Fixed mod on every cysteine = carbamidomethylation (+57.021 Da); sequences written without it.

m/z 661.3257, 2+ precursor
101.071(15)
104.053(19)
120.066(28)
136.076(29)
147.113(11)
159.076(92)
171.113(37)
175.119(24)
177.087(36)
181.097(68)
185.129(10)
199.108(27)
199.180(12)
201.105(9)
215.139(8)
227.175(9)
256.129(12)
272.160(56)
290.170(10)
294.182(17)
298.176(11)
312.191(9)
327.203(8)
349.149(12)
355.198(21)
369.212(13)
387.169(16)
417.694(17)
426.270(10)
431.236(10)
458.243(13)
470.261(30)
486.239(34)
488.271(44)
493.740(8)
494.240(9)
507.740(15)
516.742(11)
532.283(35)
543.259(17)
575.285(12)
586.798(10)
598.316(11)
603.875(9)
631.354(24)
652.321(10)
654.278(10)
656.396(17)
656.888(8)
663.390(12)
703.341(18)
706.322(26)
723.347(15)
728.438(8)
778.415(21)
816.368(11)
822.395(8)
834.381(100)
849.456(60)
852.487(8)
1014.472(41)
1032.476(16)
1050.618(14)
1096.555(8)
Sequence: MPSAVGYQPTLGT - high, 99%
Chemical formula: C58H92N14O19S
Theoretical neutral mass: 1320.6384 Da
Share of listed intensity explained: 67%
Backbone bonds with an ion: 8 of 12
Protein match: ATP synthase subunit beta (atpD, P26527)
Residues whose order the peaks leave open: M1-A4, P9-T10
Peak annotations: 834.381 (b8+), 159.076 (y2-H2O+), 181.097 (internal-PT-H2O), 272.160 (y3-H2O+), 488.271 (y5+), 1014.472 (b10-H2O+), 171.113 (internal-AV), 177.087 (y2+), 486.239 (b5+), 470.261 (y5-H2O+), 136.076 (immonium Y), 120.066 (y1+), 199.108 (internal-PT), 706.322 (b7+), 355.198 (internal-PSAV), 104.053 (immonium M), 543.259 (b6+), 294.182 (internal-PTL-H2O), 1032.476 (b10+), 387.169 (b4+), 101.071 (immonium Q), 369.212 (internal-PTLG), 458.243 (a5+), 256.129 (internal-PSA), 575.285 (internal-PSAVGY), 349.149 (internal-GYQ), 598.316 (y6-H2O+), 816.368 (b8-H2O+), 652.321 (p-H2O++), 290.170 (y3+), 201.105 (a2+), 312.191 (internal-PTL), 215.139 (internal-TL)

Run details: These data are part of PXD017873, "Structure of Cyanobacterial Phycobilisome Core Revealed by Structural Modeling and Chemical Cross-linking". Species: Synechocystis sp. PCC 6803 substr. GT-S. Conditions of this sample: treatment: BS3 chemical cross-linking. Proteins were proteolysed with trypsin. The instrument in this experiment was Q Exactive HF.